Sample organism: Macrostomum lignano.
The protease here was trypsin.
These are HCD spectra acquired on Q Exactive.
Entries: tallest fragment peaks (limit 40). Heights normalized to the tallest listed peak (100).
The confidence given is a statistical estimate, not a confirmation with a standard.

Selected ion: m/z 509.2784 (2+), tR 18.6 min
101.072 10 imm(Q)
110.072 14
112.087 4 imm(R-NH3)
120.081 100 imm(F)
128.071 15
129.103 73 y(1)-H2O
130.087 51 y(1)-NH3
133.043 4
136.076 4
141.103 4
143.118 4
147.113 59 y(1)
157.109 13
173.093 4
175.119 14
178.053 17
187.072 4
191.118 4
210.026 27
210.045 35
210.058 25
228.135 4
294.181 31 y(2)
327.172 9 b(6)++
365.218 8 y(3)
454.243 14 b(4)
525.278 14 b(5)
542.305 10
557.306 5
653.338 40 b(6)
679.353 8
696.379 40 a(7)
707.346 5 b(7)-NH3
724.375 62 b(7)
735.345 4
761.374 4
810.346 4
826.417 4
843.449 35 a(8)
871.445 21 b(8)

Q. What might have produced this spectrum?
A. RPAEAQAFK
Match confidence: very strong, 99%

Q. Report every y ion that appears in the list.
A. y1, y2 and y3.